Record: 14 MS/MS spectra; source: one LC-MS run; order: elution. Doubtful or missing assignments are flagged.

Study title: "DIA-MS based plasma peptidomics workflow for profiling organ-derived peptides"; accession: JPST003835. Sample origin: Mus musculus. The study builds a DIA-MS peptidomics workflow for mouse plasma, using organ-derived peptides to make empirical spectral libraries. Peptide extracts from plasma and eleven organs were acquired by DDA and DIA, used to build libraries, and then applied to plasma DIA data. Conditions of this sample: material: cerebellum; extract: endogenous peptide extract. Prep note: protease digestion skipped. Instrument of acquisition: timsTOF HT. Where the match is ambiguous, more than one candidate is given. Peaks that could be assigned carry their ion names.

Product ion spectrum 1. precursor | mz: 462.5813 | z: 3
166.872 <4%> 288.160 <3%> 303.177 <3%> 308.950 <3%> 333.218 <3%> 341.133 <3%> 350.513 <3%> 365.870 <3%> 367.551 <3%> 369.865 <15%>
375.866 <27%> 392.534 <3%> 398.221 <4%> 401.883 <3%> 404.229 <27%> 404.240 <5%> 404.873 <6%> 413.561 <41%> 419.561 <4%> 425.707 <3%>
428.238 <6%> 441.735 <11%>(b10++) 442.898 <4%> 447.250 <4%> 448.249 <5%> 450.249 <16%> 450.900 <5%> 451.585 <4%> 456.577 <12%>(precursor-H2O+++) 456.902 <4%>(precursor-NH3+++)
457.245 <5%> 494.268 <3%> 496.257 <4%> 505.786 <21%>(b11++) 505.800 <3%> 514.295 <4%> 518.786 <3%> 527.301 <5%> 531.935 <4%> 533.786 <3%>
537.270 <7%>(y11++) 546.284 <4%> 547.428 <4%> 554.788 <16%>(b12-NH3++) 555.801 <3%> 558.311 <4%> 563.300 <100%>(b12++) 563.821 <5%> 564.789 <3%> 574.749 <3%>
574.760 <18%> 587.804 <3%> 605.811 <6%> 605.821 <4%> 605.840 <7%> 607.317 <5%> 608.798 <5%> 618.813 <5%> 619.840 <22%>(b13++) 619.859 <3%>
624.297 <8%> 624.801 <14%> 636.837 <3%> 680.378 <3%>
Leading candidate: GVRGGGGRGQKDLE
Chance of being right: 90%
Other candidates: -

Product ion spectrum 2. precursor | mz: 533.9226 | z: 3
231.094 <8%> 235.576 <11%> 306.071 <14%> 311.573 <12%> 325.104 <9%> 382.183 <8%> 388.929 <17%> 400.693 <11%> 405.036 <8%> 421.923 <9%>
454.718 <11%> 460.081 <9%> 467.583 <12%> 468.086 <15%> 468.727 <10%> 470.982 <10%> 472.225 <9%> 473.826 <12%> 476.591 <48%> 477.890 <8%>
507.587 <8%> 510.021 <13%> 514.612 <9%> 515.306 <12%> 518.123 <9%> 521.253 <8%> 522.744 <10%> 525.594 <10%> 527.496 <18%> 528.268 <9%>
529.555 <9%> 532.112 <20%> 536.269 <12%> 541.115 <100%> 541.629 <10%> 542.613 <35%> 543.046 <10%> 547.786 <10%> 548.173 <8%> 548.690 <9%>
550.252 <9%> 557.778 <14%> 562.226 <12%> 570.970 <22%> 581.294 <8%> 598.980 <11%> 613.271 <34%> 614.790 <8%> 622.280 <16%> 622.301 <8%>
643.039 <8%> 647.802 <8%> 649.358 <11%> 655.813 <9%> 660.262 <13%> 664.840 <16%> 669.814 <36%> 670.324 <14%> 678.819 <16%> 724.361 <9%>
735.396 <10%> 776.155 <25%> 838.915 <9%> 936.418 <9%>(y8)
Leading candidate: LDKSGYFELPTSQD
Chance of being right: 50%
Other candidates: HSGAAAAAAAAQYSQQP (5%); something unlisted (45%)
More than one sequence is compatible with the scan.

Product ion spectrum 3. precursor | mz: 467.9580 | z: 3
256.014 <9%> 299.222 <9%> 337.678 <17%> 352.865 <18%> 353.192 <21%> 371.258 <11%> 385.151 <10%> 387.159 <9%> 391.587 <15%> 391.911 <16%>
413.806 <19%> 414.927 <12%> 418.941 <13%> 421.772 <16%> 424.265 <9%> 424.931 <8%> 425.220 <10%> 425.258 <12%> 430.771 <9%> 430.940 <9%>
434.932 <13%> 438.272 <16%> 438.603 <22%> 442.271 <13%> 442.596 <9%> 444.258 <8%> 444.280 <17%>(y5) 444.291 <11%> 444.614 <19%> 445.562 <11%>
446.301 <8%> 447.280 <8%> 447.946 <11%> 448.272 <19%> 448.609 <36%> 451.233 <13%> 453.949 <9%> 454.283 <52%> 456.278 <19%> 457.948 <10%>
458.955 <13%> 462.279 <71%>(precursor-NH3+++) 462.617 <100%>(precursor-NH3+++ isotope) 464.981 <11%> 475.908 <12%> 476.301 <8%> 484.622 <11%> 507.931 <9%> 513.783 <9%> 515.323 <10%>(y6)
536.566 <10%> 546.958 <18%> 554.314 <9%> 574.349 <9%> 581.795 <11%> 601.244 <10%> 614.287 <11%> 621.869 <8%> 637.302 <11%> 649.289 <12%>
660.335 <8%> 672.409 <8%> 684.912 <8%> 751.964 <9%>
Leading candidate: MLLALVVFAVGIVG
Chance of being right: 55%
Other candidates: something unlisted (45%)

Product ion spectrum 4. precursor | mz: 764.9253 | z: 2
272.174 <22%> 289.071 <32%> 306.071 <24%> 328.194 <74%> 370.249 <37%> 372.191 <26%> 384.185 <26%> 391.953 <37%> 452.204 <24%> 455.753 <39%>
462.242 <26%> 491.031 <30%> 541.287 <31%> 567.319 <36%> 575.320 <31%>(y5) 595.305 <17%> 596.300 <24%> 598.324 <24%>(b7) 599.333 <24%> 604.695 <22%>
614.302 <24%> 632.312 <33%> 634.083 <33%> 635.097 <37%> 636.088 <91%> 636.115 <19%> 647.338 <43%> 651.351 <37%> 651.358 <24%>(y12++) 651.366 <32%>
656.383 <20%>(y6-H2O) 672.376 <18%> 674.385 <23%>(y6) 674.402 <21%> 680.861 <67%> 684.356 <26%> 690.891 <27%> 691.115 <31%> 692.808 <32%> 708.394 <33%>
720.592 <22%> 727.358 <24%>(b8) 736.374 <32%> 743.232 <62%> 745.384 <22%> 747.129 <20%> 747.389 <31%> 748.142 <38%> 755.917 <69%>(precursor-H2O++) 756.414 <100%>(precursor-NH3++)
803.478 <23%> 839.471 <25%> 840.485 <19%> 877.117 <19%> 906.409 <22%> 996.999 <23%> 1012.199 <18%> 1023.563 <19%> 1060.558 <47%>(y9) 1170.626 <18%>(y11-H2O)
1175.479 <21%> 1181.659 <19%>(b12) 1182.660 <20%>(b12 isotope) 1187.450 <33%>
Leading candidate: GGLIGAEEKVINSKN
Chance of being right: 65%
Other candidates: something unlisted (35%)

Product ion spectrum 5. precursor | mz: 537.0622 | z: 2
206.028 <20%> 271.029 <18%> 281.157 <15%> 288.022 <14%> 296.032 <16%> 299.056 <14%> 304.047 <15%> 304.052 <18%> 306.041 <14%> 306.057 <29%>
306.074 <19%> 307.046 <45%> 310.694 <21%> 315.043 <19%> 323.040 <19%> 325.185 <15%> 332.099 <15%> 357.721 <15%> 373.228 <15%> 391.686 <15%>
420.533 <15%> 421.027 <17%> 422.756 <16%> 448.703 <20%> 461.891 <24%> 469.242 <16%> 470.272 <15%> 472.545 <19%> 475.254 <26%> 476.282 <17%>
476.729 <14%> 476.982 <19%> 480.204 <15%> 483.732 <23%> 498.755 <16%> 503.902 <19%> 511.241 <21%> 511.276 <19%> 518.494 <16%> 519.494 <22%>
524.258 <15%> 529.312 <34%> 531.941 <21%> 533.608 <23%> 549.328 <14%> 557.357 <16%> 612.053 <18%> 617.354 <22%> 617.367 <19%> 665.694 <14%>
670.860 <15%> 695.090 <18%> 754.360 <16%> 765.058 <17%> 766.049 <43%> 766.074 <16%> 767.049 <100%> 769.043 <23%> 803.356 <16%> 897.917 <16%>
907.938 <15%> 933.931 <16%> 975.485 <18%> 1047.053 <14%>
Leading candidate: unassigned

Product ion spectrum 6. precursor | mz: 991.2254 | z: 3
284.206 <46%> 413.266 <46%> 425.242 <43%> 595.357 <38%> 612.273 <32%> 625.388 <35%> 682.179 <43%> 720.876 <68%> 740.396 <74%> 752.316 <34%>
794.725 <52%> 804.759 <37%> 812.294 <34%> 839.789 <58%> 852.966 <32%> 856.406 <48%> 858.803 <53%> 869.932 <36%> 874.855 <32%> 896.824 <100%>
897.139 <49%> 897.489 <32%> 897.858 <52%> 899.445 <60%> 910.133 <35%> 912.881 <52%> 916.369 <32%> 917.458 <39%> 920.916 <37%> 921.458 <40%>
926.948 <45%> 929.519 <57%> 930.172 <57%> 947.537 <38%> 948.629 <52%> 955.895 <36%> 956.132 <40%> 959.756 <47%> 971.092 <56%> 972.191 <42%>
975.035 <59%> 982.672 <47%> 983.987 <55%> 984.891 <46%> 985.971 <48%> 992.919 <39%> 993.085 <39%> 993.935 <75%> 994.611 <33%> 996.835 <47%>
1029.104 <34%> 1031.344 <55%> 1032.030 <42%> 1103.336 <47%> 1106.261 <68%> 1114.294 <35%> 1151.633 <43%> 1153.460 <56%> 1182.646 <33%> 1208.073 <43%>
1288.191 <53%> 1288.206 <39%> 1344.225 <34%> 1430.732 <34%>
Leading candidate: none found

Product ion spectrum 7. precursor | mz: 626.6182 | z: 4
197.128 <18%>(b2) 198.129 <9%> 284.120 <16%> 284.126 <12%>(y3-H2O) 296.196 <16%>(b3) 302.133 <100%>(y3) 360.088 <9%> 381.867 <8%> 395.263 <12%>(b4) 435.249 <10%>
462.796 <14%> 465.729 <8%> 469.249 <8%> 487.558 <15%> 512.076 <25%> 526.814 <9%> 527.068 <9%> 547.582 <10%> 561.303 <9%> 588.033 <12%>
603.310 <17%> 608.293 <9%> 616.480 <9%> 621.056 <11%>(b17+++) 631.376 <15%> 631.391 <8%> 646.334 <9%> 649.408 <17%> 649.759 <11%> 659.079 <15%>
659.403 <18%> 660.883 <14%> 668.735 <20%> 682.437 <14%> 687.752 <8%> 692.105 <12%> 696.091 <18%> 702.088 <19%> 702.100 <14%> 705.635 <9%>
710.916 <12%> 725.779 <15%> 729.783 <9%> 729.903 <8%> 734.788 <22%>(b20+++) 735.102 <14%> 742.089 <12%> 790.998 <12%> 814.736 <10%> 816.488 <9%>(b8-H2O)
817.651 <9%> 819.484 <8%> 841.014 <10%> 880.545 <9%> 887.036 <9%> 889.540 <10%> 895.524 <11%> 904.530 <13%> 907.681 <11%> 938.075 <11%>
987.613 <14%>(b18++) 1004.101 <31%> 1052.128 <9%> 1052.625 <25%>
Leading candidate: VPVVPERGKKDTIIKSLLVEPEG
Chance of being right: 90%
Other candidates: -

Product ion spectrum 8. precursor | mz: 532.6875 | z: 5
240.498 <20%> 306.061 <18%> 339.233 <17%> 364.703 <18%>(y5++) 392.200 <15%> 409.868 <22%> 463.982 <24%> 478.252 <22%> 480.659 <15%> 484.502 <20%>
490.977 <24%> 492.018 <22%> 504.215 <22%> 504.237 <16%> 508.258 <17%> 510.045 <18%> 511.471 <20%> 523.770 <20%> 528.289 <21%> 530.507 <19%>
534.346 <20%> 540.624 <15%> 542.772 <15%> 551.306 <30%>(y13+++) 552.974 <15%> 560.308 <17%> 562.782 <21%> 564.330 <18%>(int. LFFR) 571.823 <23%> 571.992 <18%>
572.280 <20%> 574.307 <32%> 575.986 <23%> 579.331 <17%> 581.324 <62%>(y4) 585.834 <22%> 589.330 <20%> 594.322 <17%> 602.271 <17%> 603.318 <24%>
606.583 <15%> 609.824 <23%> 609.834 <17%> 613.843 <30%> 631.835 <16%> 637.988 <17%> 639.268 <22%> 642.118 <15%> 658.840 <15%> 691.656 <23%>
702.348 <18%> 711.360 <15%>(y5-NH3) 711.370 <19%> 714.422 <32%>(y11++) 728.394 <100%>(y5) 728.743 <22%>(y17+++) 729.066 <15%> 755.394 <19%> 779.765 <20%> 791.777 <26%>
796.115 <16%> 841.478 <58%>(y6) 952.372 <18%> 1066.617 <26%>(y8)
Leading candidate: [+42.0106]-MNTSFTRKSHTFLPKLFFRKM
Chance of being right: 90%
Other candidates: -

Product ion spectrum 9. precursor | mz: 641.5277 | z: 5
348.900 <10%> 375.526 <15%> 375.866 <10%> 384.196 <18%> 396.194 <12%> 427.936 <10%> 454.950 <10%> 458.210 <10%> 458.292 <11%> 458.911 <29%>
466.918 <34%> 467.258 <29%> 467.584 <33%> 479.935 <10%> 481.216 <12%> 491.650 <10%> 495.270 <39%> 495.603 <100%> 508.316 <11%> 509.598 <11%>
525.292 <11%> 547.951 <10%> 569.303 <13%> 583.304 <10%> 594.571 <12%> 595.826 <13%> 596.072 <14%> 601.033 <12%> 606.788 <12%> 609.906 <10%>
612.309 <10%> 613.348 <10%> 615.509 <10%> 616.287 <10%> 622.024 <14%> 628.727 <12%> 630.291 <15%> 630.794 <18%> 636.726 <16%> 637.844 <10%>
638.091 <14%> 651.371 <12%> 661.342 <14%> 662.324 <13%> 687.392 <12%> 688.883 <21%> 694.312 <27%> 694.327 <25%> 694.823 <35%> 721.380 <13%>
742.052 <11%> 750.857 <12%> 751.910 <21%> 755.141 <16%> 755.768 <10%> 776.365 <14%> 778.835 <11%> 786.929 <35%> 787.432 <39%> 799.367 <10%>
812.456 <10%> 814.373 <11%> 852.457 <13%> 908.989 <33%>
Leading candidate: unassigned

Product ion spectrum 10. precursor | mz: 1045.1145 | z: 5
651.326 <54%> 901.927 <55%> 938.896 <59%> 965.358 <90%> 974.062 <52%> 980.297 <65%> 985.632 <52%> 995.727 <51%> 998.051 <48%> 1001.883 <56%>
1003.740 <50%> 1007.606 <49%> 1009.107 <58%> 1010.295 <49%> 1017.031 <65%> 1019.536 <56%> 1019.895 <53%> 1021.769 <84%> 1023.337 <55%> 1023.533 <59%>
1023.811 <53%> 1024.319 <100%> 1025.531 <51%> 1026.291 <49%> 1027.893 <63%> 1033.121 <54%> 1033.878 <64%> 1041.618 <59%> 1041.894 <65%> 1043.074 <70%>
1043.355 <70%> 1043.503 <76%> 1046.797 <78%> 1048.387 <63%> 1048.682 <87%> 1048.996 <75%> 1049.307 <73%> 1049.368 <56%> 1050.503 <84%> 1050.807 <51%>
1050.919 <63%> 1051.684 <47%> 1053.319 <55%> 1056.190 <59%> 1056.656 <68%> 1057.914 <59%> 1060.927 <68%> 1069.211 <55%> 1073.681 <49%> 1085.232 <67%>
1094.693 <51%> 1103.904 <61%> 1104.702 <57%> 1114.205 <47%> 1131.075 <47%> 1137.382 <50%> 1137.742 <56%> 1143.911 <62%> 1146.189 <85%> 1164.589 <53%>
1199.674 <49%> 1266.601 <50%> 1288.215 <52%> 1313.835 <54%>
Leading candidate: no confident match

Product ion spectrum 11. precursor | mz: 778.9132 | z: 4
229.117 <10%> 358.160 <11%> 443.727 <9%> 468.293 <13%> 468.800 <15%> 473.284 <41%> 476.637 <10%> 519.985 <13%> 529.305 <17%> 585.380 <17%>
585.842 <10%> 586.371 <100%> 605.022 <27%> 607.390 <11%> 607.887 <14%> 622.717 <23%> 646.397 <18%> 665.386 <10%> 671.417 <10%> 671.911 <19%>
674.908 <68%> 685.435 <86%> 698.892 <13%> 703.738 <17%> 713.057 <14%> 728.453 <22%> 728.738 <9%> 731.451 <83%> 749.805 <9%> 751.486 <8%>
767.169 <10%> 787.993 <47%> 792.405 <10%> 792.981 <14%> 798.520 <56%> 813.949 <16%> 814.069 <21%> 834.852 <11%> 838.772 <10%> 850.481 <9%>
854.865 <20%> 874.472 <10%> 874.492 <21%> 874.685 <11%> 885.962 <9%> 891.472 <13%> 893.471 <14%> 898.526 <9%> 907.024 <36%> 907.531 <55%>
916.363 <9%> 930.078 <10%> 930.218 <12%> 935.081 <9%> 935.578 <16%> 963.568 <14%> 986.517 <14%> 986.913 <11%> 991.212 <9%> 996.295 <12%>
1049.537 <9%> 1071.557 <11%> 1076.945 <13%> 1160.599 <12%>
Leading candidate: no confident match

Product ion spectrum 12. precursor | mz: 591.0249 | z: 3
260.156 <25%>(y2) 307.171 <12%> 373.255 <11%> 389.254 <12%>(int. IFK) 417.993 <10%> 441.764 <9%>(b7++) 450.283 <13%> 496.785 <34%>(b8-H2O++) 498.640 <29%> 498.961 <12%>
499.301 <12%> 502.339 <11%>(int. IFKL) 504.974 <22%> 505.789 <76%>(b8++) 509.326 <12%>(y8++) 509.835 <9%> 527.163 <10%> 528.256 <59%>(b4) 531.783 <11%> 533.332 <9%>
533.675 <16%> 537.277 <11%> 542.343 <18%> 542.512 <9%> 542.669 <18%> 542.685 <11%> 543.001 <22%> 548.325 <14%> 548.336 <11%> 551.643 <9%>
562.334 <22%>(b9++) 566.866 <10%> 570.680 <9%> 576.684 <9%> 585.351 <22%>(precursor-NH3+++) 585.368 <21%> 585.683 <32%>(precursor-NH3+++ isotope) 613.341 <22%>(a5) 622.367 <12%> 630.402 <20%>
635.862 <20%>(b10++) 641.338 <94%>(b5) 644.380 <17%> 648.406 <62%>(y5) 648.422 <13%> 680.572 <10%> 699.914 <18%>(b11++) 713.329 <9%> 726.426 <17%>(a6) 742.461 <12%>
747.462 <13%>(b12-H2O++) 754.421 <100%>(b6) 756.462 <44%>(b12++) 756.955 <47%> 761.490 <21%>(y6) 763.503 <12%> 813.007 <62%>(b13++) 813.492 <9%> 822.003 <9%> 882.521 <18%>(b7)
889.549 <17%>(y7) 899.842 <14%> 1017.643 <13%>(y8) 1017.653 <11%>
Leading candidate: REQNILKQIFKLLQ
Chance of being right: 99%
Other candidates: -

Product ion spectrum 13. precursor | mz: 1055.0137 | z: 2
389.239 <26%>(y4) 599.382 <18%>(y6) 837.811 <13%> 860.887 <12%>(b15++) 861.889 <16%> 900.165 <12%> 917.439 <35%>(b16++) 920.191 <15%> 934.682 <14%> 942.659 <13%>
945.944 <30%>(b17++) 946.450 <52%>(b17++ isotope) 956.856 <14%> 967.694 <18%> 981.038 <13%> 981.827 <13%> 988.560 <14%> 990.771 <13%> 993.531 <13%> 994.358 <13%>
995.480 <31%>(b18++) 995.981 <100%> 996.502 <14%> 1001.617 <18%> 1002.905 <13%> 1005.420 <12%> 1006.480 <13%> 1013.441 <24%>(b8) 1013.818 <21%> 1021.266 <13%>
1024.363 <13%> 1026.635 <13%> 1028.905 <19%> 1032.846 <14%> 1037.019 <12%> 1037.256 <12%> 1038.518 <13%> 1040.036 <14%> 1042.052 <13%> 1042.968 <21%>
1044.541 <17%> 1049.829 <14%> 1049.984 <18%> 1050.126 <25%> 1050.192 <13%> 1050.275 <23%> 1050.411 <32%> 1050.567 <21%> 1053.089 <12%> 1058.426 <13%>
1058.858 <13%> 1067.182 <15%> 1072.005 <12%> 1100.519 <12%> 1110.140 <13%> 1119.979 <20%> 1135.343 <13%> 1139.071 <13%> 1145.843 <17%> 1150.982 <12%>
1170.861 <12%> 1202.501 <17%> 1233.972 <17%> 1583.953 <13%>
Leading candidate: SSWWTHVEMGPPDPILGVT
Chance of being right: 65%
Other candidates: something unlisted (35%)

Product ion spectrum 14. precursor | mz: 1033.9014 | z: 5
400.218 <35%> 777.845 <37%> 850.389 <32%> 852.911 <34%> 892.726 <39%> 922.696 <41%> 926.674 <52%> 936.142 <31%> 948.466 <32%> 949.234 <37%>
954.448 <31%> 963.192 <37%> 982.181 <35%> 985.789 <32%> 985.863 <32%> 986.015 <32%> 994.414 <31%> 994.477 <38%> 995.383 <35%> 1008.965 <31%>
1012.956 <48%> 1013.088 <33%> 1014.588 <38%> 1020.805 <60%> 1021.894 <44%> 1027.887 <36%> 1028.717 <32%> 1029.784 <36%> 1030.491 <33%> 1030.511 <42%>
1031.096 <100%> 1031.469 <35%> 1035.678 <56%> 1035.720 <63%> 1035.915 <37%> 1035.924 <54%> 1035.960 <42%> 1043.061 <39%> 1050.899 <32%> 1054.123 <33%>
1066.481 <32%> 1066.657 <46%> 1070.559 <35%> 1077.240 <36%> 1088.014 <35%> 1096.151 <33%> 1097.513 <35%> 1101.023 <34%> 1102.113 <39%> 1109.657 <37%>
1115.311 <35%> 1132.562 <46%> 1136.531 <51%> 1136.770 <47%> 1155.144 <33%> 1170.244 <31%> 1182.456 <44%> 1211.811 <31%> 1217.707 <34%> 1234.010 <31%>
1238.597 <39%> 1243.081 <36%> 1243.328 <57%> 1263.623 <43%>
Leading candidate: none found